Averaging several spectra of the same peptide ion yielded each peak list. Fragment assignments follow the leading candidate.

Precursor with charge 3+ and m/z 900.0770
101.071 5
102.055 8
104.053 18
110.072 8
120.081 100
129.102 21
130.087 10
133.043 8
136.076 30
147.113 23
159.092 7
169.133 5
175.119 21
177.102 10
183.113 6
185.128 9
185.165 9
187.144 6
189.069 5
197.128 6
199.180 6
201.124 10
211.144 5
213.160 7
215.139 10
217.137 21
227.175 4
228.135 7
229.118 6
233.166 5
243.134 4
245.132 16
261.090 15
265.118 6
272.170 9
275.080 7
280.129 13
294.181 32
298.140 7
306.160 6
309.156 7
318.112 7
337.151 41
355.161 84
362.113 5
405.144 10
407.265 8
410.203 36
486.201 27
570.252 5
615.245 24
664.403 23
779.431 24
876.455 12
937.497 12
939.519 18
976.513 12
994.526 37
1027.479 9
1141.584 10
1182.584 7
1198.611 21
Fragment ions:
  102.06 imm. E
  104.05 imm. M
  120.08 imm. F
  129.10 y1-H2O
  130.09 y1-NH3
  133.04 imm. C(cam)
  136.08 imm. Y
  147.11 y1
  183.11 a2
  187.14 int. TL-CO
  189.07 int. GM
  197.13 int. TL-H2O
  199.18 int. LI-CO
  201.12 int. SL
  215.14 int. TL
  227.18 int. LI
  261.09 int. ME
  265.12 int. YT
  275.08 int. C(+57.02)N
  280.13 b3-H2O
  294.18 y2
  298.14 b3
  318.11 int. GME
  337.15 b4-H2O
  355.16 b4
  362.11 int. C(+57.02)NS
  405.14 int. SGME
  407.27 y3
  486.20 b5
  615.25 b6
  664.40 y6
  779.43 y7
  937.50 y9
  976.51 y10-H2O
  994.53 y10
  1141.58 y11
  1198.61 y12
Rank 1: Q(-17.03)VSGMEYTLC(+57.02)NSFGFGGTN(+0.98)GSLIFK (confident)
Mods: cyclisation to pyroglutamate on Q1, carbamidomethylation on C10 and deamidation on N19
Monoisotopic mass: 2697.2091 Da
Intensity explained: 73%
Bond coverage: 13 of 24
Protein: 3-oxoacyl-[acyl-carrier-protein] synthase 2 (fabF, P0AAI5)

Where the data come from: The sample is from Escherichia coli. These are HCD spectra.